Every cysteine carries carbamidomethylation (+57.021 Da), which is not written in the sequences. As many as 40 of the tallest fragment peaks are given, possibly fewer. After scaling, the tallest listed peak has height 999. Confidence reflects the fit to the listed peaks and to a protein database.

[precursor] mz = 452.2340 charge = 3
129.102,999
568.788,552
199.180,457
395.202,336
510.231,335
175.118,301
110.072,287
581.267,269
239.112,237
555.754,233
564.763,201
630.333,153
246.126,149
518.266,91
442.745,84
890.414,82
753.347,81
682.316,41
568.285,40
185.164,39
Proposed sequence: IIHTHATAN[Deamidated]GYR - firm
PTMs: deamidation on N9 | Elemental formula: C59H91N19O18 | Calculated mass: 1353.6789 Da | Precursor error: +0.9 ppm | Backbone bonds with an ion: 8 of 11 | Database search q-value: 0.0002 | Taxon: Pseudomonas putida | Measured neutral mass: 1353.680 Da | Stretches of unproven order: H3-T4, G10-Y11
Fragment assignments: 175.118: y1 | 395.202: y3 | 510.231: y4 | 581.267: y5 | 682.316: y6 | 753.347: y7 | 890.414: y8 | 564.763: y10++ | 555.754: y10-H2O++ | 199.180: a2 | 239.112: HT internal | 110.072: immonium H

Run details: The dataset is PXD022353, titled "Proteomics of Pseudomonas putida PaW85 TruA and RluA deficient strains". The sample comes from Pseudomonas putida KT2440. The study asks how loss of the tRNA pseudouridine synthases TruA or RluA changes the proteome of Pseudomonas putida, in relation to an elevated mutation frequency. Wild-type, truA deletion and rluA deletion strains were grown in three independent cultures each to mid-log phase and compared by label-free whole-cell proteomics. Recorded for this sample: strain: PaW85 (KT2440 isogenic); material: whole cells; genotype: rluA deletion; medium: M9 glucose + casamino acids; time: mid-log phase. Proteins were cut into peptides with trypsin. Instrument for these spectra: LTQ Orbitrap XL.